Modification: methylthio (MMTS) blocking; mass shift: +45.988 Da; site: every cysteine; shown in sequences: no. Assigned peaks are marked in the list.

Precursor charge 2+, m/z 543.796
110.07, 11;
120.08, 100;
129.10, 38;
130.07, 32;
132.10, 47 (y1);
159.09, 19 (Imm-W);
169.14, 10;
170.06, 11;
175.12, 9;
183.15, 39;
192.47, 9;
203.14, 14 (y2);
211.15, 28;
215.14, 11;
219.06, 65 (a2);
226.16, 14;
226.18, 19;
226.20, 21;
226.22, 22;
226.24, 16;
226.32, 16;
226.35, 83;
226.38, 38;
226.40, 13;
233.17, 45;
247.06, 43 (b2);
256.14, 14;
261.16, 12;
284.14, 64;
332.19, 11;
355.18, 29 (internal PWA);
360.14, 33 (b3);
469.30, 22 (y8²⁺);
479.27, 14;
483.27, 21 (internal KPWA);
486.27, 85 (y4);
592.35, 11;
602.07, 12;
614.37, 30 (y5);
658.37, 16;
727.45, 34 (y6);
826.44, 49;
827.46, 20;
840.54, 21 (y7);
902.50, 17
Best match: CPLLKPWAL
Probability: 99%
Elemental formula: C52H83N11O10S2
Intensity explained: 36%
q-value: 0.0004

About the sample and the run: The material is from Homo sapiens. Conditions of this sample: strain: HEK293T; material: whole-cell lysate; extract: none (whole-cell digest); pool: Control-PEROXO and HA-PEROXO cells combined, high pH fractionated. The peptides come from proteins digested with trypsin. Acquired on Q Exactive HF-X.